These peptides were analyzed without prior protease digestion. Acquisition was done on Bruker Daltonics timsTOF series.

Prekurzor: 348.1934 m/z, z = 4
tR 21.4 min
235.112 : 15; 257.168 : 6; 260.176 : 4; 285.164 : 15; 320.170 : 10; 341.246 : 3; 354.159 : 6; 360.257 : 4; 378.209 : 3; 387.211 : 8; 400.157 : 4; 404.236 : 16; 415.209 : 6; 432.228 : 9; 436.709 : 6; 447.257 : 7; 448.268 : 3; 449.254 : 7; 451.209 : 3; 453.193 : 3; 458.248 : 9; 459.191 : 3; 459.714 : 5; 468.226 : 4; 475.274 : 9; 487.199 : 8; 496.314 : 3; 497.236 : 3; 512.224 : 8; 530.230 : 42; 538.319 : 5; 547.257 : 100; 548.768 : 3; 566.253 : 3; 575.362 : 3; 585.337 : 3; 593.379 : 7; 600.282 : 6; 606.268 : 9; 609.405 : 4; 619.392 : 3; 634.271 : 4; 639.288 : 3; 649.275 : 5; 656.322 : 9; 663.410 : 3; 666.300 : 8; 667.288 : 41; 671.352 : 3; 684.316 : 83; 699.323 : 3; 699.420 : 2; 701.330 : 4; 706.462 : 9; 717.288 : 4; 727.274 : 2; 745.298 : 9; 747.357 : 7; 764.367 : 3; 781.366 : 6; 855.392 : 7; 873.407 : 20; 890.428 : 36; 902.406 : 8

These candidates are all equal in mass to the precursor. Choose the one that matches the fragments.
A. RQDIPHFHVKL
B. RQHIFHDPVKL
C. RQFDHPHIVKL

The answer is C. How many b and y ions does each candidate match? 2 for A, 1 for B and 8 for C.

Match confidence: high
Peak labels: 235.112 is HP internal, 257.168 is a2, 285.164 is b2, 341.246 is y3-H2O, 400.157 is FDH internal, 404.236 is a3, 415.209 is b3-NH3, 432.228 is b3, 451.209 is b7-NH3++, 459.714 is b7++, 487.199 is DHPH internal, 530.230 is b4-NH3, 547.257 is b4, 575.362 is PHIVK internal, 609.405 is y5, 656.322 is a5, 666.300 is b5-H2O, 667.288 is b5-NH3, 684.316 is b5, 706.462 is y6, 781.366 is b6